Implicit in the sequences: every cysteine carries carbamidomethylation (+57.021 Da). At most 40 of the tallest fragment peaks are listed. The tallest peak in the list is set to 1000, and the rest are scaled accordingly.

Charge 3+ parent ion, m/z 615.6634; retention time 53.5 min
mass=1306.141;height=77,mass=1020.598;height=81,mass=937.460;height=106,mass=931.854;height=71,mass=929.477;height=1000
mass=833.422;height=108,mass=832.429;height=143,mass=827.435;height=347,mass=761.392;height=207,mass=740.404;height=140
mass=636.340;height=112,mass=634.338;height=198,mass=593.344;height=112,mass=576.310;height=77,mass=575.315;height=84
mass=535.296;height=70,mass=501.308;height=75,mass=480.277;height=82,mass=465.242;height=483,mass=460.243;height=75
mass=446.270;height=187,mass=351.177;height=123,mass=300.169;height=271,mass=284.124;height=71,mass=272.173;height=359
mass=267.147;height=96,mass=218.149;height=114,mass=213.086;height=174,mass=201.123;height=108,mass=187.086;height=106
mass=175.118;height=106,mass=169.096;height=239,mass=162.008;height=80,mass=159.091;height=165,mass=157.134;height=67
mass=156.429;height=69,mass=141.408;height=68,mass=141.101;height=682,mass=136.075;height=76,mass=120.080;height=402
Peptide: NHVIATPDAVSFFTGIR (prob. 90%)
Formula: C84H129N23O24
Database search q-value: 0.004
Taxon: Caenorhabditis elegans
Residues the ladder does not order: N1-V3, I4-A5, P7-V10, T14-I16
Fragment matches: 175.12 -> y1 | 446.27 -> y4 | 593.34 -> y5 | 740.40 -> y6 | 827.44 -> y7 | 351.18 -> b3 | 535.30 -> b5 | 636.34 -> b6 | 576.31 -> y5-NH3 | 284.12 -> int PDA | 120.08 -> imm F

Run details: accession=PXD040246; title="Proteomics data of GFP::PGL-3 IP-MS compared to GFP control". The origin of the sample is Caenorhabditis elegans. The sample: material: embryos; treatment: heat stress (26 °C); extract: GFP-Trap immunoprecipitation. The digestion used trypsin. Mass spectrometer Orbitrap Exploris 480, fragmentation HCD.